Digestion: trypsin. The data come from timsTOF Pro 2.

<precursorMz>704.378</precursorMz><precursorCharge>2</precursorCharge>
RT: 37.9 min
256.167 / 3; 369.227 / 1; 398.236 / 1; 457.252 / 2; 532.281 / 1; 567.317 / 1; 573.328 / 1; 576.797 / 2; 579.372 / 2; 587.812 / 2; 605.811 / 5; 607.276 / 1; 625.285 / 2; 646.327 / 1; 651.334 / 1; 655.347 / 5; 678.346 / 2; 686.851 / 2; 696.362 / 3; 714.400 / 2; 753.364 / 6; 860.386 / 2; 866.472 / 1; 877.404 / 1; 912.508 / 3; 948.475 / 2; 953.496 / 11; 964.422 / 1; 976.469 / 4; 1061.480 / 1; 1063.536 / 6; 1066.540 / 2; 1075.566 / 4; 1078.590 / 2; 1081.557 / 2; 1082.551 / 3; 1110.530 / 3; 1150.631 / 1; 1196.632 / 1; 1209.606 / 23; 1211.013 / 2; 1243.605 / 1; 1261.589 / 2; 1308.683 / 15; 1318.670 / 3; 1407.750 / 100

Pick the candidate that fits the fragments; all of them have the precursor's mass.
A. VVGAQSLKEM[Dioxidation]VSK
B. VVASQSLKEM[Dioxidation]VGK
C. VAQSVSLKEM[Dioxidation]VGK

A, VVGAQSLKEM[Dioxidation]VSK. Per candidate, the matched b and y ions number 11 for A, 2 for B and 1 for C.

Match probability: 85%
Labelled peaks: 256.17: b3 | 532.28: y9-18(2+) | 576.80: y10(2+) | 587.81: b11(2+) | 607.28: y5-18 | 625.29: y5 | 646.33: y12-17(2+) | 866.47: y7 | 912.51: b9 | 953.50: y8 | 1063.54: y9-18 | 1075.57: b10 | 1081.56: y9 | 1209.61: y11 | 1308.68: y12 | 1407.75: p